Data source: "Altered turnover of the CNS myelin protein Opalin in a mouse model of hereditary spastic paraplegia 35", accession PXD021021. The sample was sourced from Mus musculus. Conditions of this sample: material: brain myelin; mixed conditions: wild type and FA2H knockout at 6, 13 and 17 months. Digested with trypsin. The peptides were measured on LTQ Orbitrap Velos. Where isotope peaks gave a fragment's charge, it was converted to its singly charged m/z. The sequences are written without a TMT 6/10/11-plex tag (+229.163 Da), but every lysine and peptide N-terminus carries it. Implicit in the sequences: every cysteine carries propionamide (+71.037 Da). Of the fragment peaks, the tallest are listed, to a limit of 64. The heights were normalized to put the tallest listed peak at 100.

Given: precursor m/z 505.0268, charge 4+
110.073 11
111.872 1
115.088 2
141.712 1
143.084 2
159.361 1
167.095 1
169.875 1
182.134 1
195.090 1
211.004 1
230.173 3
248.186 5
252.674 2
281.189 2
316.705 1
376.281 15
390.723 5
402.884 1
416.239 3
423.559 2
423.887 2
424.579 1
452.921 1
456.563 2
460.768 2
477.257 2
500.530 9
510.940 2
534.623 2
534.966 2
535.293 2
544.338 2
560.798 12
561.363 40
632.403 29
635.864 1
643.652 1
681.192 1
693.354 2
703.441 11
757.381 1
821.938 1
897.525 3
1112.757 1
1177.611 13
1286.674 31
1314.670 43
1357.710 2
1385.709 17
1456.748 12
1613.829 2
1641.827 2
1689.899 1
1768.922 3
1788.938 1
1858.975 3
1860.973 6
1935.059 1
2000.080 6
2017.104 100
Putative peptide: RAAGQYSTSYAQQK
Conf.: 90%
Modified residues: only the fixed ones; Intensity explained: 62%; Bonds covered: 5 of 13; Observed mass: 2016.078 Da
Peak labels:
* 230.173 = cleaved tag
* 252.674 = y2^2
* 316.705 = y3^2
* 376.281 = y1
* 477.257 = y6^2
* 500.530 = p-H2O^4
* 632.403 = y3
* 693.354 = b11^2
* 703.441 = y4
* 757.381 = b12^2
* 1286.674 = y9-H2O
* 1314.670 = b10
* 1357.710 = a11
* 1385.709 = b11
* 1613.829 = y13-H2O
* 1641.827 = b13
* 2017.104 = p